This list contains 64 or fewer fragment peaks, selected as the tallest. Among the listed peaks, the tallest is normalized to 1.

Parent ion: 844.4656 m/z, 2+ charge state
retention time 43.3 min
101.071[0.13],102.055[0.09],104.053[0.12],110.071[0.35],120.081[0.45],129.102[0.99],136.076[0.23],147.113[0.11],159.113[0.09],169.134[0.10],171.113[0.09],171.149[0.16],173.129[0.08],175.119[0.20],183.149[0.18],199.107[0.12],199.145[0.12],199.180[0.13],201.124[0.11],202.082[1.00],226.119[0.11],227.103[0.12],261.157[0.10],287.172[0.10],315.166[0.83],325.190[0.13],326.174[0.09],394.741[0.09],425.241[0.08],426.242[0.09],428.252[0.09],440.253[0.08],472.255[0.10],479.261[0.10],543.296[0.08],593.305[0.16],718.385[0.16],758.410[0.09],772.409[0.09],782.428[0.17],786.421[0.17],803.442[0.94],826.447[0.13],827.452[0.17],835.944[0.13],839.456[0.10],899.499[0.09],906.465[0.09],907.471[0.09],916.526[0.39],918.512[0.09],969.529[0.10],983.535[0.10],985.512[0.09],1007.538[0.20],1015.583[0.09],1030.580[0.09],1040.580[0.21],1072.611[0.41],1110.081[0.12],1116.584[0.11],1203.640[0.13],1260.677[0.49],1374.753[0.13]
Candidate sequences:
  SNLIGMGVLPLNFANK, very strong
Elemental formula: C76H126N20O21S
Calculated monoisotopic mass: 1686.9127 Da
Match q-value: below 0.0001
Species: Akkermansia muciniphila
Observed mass: 1686.917 Da
Order not shown by the fragments: S1-N2, G5-M6, G7-V8, P10-L11, F13-A14
Explained peaks:
m/z 104.053: Imm-M
m/z 120.081: Imm-F
m/z 129.102: y1-H2O+
m/z 147.113: y1+
m/z 171.113: int. IG
m/z 202.082: b2+
m/z 261.157: y2+
m/z 287.172: a3+
m/z 315.166: b3+
m/z 325.190: int. PLN
m/z 428.252: b4+
m/z 472.255: int. PLNF
m/z 479.261: y4+
m/z 543.296: int. PLNFA
m/z 593.305: y5+
m/z 772.409: b8+
m/z 786.421: y7-NH3+
m/z 803.442: y7+
m/z 835.944: precursor-NH3++
m/z 899.499: y8-NH3+
m/z 916.526: y8+
m/z 1072.611: y10+
m/z 1260.677: y12+

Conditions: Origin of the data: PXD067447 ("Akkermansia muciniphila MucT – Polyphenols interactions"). Species of origin: Akkermansia muciniphila ATCC BAA-835. Experimental condition: strain: MucT (ATCC BAA-835); material: cells; medium: basal medium; treatment: vehicle control; time: 21 h. The proteins underwent trypsin digestion. Instrument = Orbitrap Exploris 480; fragmentation = HCD.